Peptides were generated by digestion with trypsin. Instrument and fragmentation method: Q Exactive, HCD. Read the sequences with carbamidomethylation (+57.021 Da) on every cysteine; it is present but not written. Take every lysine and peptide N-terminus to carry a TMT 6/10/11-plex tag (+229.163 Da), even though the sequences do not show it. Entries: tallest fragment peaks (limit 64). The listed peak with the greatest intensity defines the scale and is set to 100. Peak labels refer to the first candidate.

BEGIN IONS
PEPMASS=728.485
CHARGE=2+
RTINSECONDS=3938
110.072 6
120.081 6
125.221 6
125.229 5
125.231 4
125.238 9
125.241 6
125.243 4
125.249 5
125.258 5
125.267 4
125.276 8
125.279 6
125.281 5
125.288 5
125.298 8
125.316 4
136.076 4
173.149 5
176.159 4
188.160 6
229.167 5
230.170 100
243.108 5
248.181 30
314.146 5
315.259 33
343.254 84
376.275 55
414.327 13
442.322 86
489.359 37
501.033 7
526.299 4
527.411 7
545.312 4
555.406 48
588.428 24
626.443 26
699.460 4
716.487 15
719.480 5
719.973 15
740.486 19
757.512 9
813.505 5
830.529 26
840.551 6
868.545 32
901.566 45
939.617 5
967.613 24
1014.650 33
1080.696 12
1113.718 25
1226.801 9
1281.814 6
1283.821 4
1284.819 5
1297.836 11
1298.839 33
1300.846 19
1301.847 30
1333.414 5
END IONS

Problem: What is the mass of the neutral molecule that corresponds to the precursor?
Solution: The value is 1454.955 Da, the product of (m/z − 1.00728) and 2.

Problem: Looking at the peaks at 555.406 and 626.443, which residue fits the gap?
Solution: The distance between the peaks is 71.037, which fits the residue mass of alanine (A), 71.037.

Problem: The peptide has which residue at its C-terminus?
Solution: Lysine, written K.

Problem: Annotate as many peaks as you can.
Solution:
376.275 → y1 +K
489.359 → y2 +L
588.428 → y3 +V
716.487 → y4 +Q
830.529 → y5 +N
901.566 → y6 +A
1014.650 → y7 +I
1113.718 → y8 +V
343.254 → b1 +L
442.322 → b2 +V
555.406 → b3 +I
626.443 → b4 +A
740.486 → b5 +N
868.545 → b6 +Q
967.613 → b7 +V
1080.696 → b8 +L
699.460 → y4-NH3
813.505 → y5-NH3
315.259 → a1
414.327 → a2
527.411 → a3
840.551 → a6
939.617 → a7
719.480 → precursor-H2O 2+
719.973 → precursor-NH3 2+
243.108 → internal-NQ
314.146 → internal-ANQ
230.170 → tag ion

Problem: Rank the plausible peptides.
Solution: LVIANQVLK
Confidence: confident

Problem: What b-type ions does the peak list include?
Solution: b1, b2, b3, b4, b5, b6, b7 and b8.

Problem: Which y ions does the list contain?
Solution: y1, y2, y3, y4, y5, y6, y7 and y8.

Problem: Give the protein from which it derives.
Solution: short-chain acyl-CoA dehydrogenase (acads, A0A8C5CIY4), residues 400 to 408.

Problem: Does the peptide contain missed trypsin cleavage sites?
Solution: It has none.